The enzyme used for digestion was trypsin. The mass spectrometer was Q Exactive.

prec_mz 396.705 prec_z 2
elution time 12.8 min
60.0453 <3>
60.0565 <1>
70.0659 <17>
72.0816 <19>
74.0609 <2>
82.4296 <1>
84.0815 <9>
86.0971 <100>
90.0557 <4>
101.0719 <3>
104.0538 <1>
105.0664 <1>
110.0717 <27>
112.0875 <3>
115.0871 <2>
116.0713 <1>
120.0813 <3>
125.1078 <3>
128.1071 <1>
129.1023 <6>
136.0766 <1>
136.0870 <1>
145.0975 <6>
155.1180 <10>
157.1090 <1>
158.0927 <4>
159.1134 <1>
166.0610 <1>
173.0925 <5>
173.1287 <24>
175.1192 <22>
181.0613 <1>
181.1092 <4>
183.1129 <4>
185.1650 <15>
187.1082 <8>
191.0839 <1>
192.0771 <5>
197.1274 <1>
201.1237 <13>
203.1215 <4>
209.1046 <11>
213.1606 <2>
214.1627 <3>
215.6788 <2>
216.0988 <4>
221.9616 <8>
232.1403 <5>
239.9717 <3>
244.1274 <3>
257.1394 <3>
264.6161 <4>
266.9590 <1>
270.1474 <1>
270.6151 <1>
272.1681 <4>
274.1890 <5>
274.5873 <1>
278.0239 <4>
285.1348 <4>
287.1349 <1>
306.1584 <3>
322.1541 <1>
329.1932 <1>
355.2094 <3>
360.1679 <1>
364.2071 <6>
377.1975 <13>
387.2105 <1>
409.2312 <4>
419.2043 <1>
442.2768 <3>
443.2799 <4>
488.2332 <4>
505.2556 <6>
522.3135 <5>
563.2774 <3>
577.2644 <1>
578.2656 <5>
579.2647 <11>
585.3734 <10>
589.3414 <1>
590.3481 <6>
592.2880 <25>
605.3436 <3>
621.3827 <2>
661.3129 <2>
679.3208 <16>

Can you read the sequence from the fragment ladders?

The precursor, m/z 396.705 with charge state 2+, has neutral mass 791.395 Da.

With water plus a proton (19.018) as the starting point, the y ladder from the C-terminus reads:
y1 175.1192: +156.1014 = R
y2 306.1584: +131.0392 = M
y3 377.1975: +71.0391 = A
y4 505.2556: +128.0581 = Q
y5 592.2880: +87.0324 = S
y6 679.3208: +87.0328 = S
Beyond the last y ion, up to the whole peptide (MH+): 113.08 = L/I

For the matched peptide, LSSQAMR, the calculated mass is 791.396 Da. Note that the steps do not separate L from I.

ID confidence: secure
Fragment matches:
60.0453 imm. S
86.0971 imm. L/I
101.0719 imm. Q
104.0538 imm. M
112.0875 imm. R-NH3
157.1090 y_1-H2O+
158.0927 y_1-NH3+
173.1287 a_2+
175.1192 y_1+
183.1129 b_2-H2O+
201.1237 b_2+
216.0988 internal SQ
270.1474 b_3-H2O+
287.1349 internal SQA
306.1584 y_2+
360.1679 y_3-NH3+
377.1975 y_3+
488.2332 y_4-NH3+
505.2556 y_4+
592.2880 y_5+
661.3129 y_6-H2O+
679.3208 y_6+